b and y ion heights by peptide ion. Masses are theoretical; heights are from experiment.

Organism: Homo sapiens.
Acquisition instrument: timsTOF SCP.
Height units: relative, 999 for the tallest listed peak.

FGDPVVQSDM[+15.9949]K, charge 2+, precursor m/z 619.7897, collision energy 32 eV
294.15	978	y2
320.12	673	b3
409.18	978	y3
417.18	527	b4
496.21	999	y4
516.25	749	b5
615.31	493	b6
624.27	687	y5
723.33	958	y6
822.40	624	y7
919.46	645	y8
1034.48	291	y9
1091.50	139	y10
1092.47	513	b10

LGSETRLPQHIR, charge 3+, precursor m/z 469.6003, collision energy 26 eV
427.74	37	b8 2+
460.28	410	y7 2+
510.81	381	y8 2+
575.33	503	y9 2+
618.84	868	y10 2+
647.35	999	y11 2+
650.37	225	y5
763.46	274	y6
1119.59	233	b10

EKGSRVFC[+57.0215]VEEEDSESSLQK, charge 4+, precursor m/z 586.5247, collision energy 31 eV
258.14	381	b2
388.26	270	y3
447.21	736	y8 2+
475.29	440	y4
482.74	920	b8 2+
532.27	408	b9 2+
562.32	565	y5
596.79	999	b10 2+
657.37	375	b6
661.31	401	b11 2+
691.36	730	y6
778.39	237	y7
783.35	730	b13 2+
891.39	821	b15 2+
893.42	315	y8
964.47	276	b8

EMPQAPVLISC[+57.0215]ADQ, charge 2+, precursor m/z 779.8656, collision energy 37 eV
486.20	572	b4
493.17	718	y4
580.20	999	y5
693.29	427	y6
806.37	916	y7
866.44	999	b8
979.53	843	b9
1002.49	458	y9
1073.53	468	y10

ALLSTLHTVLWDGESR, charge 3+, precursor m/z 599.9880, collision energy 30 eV
262.15	593	y2
375.16	758	y6 2+
391.19	462	y3
448.22	407	y4
563.24	661	y5
599.38	999	b6
749.32	76	y6
750.88	834	y13 2+
807.42	840	y14 2+
862.41	234	y7
1062.52	248	y9
1199.58	441	y10

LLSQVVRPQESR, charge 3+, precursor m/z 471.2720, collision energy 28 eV
227.18	221	b2
262.15	216	y2
386.71	140	y6 2+
485.78	403	y8 2+
519.25	121	y4
549.80	254	y9 2+
593.32	999	y10 2+
616.30	233	y5
640.40	130	b6
649.86	247	y11 2+
871.47	157	y7
970.54	190	y8

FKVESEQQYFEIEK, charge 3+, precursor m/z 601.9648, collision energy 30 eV
276.16	999	y2
375.24	578	b3
389.24	621	y3
478.74	728	y7 2+
488.74	792	b8 2+
504.28	328	b4
518.28	749	y4
542.77	785	y8 2+
591.31	842	b5
650.81	542	y10 2+
665.35	642	y5
720.36	428	b6
828.41	599	y6
829.39	557	b13 2+
848.41	663	b7
956.47	321	y7
976.47	471	b8

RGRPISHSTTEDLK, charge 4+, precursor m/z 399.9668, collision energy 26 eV
260.20	683	y2
290.69	721	b5 2+
334.20	828	b6 2+
370.23	936	b3
375.22	734	y3
402.73	942	b7 2+
446.25	999	b8 2+
496.77	816	b9 2+
504.27	164	y4
547.30	468	b10 2+
580.37	335	b5
605.31	436	y5
667.40	721	b6
669.33	557	b12 2+

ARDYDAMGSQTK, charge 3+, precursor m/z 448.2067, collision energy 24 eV
228.15	556	b2
248.16	562	y2
311.14	937	b5 2+
343.17	556	b3
376.22	573	y3
463.25	397	y4
506.24	238	b4
520.27	863	y5
621.26	999	b5
651.31	505	y6
692.30	619	b6
722.35	471	y7

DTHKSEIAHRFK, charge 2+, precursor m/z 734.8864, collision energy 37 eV
294.18	824	y2
354.14	948	b3
450.28	919	y3
482.24	700	b4
569.27	715	b5
587.34	831	y4
658.38	73	y5
698.31	569	b6
900.51	350	y7
987.54	999	y8
1115.63	80	y9
1175.59	394	b10

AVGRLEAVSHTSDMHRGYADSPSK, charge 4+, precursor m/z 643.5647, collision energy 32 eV
234.14	805	y2
249.16	627	b5 2+
418.23	635	y4
510.78	999	b10 2+
533.26	426	y5
561.31	867	b11 2+
604.82	550	b12 2+
626.36	356	b6
662.34	883	b13 2+
697.40	418	b7
725.82	782	y13 2+
776.35	921	y14 2+
796.47	573	b8
824.38	619	y8
844.88	945	y15 2+
883.50	604	b9
888.39	775	y16 2+
1208.64	170	b12

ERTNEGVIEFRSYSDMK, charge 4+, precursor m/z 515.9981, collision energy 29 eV
278.15	613	y2
286.15	613	b2
393.18	858	y3
480.21	680	y4
501.24	999	b4
517.24	539	y8 2+
581.76	748	y9 2+
630.28	429	b5
638.31	693	y10 2+
643.28	582	y5
687.31	699	b6
687.84	349	y11 2+
716.35	539	y12 2+
730.31	490	y6
786.37	558	b7
886.41	362	y7
888.42	619	y15 2+
1033.48	159	y8

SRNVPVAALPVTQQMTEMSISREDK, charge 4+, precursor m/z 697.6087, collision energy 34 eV
262.14	790	y2
358.18	753	b3
362.71	723	b7 2+
374.20	507	y6 2+
398.23	656	b8 2+
454.77	999	b9 2+
457.25	798	b4
483.24	790	y8 2+
634.32	827	y5
653.37	649	b6
663.81	626	y11 2+
724.41	500	b7
727.83	649	y12 2+
795.45	686	b8
834.43	447	y7
908.53	589	b9
940.45	783	y16 2+
965.47	663	y8
1195.56	388	y10

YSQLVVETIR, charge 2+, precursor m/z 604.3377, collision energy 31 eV
251.10	219	b2
288.20	326	y2
379.16	999	b3
389.25	334	y3
492.25	236	b4
518.29	326	y4
591.31	518	b5
617.36	602	y5
716.43	937	y6
829.51	660	y7
957.57	370	y8
1044.60	178	y9